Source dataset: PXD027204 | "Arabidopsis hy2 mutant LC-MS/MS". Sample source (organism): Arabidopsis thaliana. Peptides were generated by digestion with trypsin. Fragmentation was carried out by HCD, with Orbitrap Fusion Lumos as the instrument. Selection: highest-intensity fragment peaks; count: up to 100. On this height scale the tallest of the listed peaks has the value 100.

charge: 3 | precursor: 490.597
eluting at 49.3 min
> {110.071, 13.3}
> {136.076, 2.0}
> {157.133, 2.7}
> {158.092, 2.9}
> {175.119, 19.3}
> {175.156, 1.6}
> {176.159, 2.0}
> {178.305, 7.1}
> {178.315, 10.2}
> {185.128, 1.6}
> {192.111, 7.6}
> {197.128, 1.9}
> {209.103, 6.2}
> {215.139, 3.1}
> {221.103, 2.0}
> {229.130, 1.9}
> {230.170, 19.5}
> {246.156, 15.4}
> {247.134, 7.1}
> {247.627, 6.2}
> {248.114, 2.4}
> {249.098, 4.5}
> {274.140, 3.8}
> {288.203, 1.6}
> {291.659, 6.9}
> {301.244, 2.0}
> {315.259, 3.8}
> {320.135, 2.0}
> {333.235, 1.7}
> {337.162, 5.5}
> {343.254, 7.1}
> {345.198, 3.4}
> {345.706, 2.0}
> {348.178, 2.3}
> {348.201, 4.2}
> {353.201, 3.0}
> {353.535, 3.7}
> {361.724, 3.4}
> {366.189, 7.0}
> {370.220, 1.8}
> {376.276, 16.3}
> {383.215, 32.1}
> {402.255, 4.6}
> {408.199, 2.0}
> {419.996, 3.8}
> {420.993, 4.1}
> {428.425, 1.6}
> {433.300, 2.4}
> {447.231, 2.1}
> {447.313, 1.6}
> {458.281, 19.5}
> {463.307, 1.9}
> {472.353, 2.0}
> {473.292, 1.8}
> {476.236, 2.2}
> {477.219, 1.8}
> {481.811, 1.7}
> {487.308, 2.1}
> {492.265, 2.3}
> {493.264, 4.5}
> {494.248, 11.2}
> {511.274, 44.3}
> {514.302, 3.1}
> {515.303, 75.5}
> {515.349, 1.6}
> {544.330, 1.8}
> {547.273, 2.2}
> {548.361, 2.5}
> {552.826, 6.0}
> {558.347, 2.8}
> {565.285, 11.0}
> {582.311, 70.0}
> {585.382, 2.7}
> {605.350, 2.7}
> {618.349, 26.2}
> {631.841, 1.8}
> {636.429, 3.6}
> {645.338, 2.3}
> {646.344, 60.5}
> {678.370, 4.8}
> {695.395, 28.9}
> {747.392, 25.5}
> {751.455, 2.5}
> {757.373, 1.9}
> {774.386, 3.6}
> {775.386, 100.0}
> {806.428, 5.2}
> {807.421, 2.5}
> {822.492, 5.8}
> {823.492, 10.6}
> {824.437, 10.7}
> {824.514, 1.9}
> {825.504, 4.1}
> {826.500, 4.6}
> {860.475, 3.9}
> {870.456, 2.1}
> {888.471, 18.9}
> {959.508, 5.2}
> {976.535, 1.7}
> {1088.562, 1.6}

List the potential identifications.
[TMT6plex]-LDGMELAQHAR (99%)

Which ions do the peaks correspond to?
m/z 175.119: y1 +R
m/z 246.156: y2 +A
m/z 383.215: y3 +H
m/z 192.111: y3++
m/z 511.274: y4 +Q
m/z 582.311: y5 +A
m/z 291.659: y5++
m/z 695.395: y6 +L
m/z 348.201: y6++
m/z 824.437: y7 +E
m/z 343.254: b1 +[TMT6plex]-L
m/z 458.281: b2 +D
m/z 515.303: b3 +G
m/z 646.344: b4 +M
m/z 775.386: b5 +E
m/z 888.471: b6 +L
m/z 959.508: b7 +A
m/z 158.092: y1-NH3
m/z 229.130: y2-NH3
m/z 366.189: y3-NH3
m/z 493.264: y4-H2O
m/z 494.248: y4-NH3
m/z 247.627: y4-NH3++
m/z 565.285: y5-NH3
m/z 678.370: y6-NH3
m/z 806.428: y7-H2O
m/z 757.373: b5-H2O
m/z 870.456: b6-H2O
m/z 315.259: a1
m/z 487.308: a3
m/z 618.349: a4
m/z 747.392: a5
m/z 860.475: a6
m/z 157.133: internal LA-CO
m/z 185.128: internal LA
m/z 209.103: internal HA
m/z 337.162: internal AQH
m/z 408.199: internal AQHA
m/z 110.071: imm H
m/z 230.170: whole tag

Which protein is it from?
(thale cress) hypothetical protein (AT9943_LOCUS12726, A0A7G2ERH4), residues 113 to 123; it is shared, with other genes numbering 2.